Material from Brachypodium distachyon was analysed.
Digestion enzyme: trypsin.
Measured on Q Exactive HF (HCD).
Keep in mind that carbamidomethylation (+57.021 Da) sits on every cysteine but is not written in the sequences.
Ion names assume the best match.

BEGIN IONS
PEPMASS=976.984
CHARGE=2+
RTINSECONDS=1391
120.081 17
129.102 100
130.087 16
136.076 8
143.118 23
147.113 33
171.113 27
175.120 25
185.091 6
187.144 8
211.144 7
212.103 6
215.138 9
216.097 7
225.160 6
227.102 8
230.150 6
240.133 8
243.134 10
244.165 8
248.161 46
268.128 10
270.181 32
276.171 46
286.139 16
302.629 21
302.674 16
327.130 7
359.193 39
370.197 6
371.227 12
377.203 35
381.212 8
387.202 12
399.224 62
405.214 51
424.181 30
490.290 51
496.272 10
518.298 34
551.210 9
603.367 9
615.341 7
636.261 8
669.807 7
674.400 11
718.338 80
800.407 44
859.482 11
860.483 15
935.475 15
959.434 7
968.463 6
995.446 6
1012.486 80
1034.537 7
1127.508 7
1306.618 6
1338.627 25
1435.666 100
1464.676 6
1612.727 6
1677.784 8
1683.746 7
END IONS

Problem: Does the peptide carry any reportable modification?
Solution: None to report.

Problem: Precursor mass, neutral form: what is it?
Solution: (m/z − 1.00728) × 2 = 1951.953 Da.

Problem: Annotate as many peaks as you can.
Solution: 175.120 -> y1 +R, 800.407 -> y5, 1012.486 -> y7 +PD, 1127.508 -> y8 +D, 1338.627 -> y10 +PN, 669.807 -> y10^2, 1435.666 -> y11 +P, 718.338 -> y11^2, 1677.784 -> y13 +EL, 276.171 -> b2 +FK, 405.214 -> b3 +E, 518.298 -> b4 +L, 615.341 -> b5 +P, 995.446 -> y7-NH3, 387.202 -> b3-H2O, 968.463 -> p-NH3^2, 211.144 -> internal LP, 212.103 -> internal PN, 215.138 -> internal EL-CO, 243.134 -> internal EL, 327.130 -> internal PND, 371.227 -> internal KEL, 424.181 -> internal PPND, 636.261 -> internal PPNDPD, 120.081 -> F immonium, 136.076 -> Y immonium

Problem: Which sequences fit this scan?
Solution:
* FKELPPNDPDWYYIR, 99%

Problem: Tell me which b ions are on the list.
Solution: b2, b3, b4 and b5.